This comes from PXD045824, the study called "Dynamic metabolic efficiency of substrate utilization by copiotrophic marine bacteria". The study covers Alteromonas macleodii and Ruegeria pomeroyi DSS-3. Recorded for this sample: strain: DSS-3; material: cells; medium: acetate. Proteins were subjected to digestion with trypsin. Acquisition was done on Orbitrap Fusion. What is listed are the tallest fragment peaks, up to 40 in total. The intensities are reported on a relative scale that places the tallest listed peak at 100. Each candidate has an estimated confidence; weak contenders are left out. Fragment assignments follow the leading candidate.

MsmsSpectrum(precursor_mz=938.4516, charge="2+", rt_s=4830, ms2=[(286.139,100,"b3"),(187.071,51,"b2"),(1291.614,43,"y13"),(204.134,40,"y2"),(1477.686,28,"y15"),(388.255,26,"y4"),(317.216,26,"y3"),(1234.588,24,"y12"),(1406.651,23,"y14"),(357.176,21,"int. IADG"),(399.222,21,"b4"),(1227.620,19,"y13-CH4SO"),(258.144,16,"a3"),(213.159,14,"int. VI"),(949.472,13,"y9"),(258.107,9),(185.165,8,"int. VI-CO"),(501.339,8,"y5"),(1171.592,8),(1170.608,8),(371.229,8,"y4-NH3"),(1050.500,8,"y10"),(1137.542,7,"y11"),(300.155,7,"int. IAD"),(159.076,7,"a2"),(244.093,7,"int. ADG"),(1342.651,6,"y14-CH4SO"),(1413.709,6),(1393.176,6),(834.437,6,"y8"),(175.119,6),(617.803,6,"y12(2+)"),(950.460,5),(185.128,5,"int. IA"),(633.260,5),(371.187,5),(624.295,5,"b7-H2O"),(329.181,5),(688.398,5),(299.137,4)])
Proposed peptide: GEVIADGPSTDM[Oxidation]GELALGK [high]
Modifications: oxidation on M12
Monoisotopic mass: 1874.8932 Da
Precursor error: -2.4 ppm
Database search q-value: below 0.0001
Measured neutral mass: 1874.889 Da